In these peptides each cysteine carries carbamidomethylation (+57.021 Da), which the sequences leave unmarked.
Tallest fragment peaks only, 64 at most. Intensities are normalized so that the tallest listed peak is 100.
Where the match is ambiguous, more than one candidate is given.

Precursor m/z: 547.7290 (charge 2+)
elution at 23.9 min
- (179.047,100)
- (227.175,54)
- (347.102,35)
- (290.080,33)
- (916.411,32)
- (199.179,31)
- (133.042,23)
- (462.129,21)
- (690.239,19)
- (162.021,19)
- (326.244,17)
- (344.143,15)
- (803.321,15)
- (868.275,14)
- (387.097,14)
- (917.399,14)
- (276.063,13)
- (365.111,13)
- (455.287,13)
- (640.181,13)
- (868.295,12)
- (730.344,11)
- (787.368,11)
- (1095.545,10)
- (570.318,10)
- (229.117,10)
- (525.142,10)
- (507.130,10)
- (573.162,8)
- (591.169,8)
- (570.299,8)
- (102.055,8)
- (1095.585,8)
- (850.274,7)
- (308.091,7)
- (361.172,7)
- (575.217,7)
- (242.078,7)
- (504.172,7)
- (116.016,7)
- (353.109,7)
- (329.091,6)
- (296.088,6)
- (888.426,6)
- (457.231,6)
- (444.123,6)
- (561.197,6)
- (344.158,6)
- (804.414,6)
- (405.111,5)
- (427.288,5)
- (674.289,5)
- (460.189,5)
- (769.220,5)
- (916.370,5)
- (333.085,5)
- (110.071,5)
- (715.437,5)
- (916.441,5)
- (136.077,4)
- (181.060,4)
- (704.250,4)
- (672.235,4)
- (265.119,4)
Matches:
* IIVEDCGEC (firm, 99%)
Calculated monoisotopic mass: 1093.4420 Da
Precursor mass error: +1.3 ppm
Matched intensity: 69%
Bonds covered: 7 of 8
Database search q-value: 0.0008
Precursor neutral mass: 1093.443 Da
Residues the ladder does not order: none
Peak assignments:
y1: 179.047
y2: 308.091
y3: 365.111
y4: 525.142
y5: 640.181
y6: 769.220
y7: 868.275
b2: 227.175
b3: 326.244
b4: 455.287
b5: 570.318
b6: 730.344
b7: 787.368
b8: 916.411
y2-H2O: 290.080
y3-H2O: 347.102
y4-H2O: 507.130
y7-H2O: 850.274
a2: 199.179
a4: 427.288
int(VE): 229.117
int(DC): 276.063
int(DCG): 333.085
int(VED): 344.143
int(EDC-H2O): 387.097
int(EDC): 405.111
int(IVED): 457.231
int(EDCG): 462.129
int(VEDC): 504.172
imm(E): 102.055
imm(C(cam)): 133.042

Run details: The sample is from Schistosoma haematobium. First in-depth proteomic characterisation of Schistosoma haematobium extracts that interact with the host: adult excretory/secretory products, adult tegument, egg excretory/secretory products and soluble egg antigens. Adult ES, tegument and egg ES were fractionated by OFFGEL electrophoresis into 24 fractions per replicate, while soluble egg antigen samples were digested in solution; numbers of replicates differ between extracts. Experimental condition: strain: Egyptian strain. The proteins underwent trypsin digestion. Which instrument? TripleTOF 5600.